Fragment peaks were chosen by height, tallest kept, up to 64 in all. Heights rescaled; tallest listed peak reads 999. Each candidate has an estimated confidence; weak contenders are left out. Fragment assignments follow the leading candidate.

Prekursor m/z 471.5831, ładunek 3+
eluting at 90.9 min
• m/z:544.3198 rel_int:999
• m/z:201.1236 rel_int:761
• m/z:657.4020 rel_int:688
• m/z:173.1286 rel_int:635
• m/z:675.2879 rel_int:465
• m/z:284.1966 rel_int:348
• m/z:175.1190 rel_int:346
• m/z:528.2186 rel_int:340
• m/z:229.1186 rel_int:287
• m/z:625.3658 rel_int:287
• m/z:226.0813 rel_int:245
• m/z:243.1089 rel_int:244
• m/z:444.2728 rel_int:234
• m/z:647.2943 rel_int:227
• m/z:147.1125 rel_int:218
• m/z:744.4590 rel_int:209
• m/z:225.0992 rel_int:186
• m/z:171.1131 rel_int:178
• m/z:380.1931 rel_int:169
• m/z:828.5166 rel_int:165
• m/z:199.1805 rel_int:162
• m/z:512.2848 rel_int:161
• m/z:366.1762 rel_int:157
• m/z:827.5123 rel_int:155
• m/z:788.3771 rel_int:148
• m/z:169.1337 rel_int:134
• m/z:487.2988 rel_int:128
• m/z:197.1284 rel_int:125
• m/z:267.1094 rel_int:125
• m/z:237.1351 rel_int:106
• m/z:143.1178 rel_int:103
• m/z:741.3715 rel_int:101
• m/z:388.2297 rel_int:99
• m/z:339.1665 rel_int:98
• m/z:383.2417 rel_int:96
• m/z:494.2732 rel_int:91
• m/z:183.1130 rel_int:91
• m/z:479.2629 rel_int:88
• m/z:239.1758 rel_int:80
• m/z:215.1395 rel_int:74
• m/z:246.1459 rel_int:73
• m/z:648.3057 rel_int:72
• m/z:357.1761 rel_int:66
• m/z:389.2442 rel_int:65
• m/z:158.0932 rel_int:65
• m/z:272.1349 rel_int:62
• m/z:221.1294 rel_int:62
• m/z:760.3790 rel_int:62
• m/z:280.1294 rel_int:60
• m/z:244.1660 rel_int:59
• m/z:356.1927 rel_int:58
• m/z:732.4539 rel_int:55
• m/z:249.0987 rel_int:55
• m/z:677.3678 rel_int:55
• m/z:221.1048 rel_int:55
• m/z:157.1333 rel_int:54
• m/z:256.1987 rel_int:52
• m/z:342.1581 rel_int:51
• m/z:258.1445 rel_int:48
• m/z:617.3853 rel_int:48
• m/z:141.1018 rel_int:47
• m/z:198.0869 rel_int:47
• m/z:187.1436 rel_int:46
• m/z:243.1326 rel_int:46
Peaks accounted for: b5+ 675.2879, b4+ 528.2186, y5+ 625.3658, a5+ 647.2943, y1+ 147.1125, y4+ 512.2848, b6+ 788.3771, y3+ 383.2417, y4-H2O+ 494.2732, a6+ 760.3790, b2+ 342.1581
Ranking:
#1 FH[+57.0215]ADFLLEHVK | 0.40
#2 [+57.0215]-FHADFLLEHVK | 0.35
#3 none of these | 0.25
The fragments leave the site open.
Neutral mass: 1411.727 Da

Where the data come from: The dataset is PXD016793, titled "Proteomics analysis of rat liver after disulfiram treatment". Sample organism: Rattus norvegicus. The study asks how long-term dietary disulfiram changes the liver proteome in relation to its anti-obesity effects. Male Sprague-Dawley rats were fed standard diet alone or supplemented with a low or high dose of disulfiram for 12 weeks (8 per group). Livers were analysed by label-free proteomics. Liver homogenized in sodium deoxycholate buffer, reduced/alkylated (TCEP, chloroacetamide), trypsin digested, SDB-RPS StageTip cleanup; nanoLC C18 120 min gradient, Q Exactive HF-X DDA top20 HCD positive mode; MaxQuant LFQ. Conditions of this sample: strain: Sprague-Dawley; material: liver; treatment: disulfiram; dose: 100 mg/kg body weight; medium: standard diet; time: 12 weeks. Digestion enzyme: trypsin. Note that fragmentation was by HCD.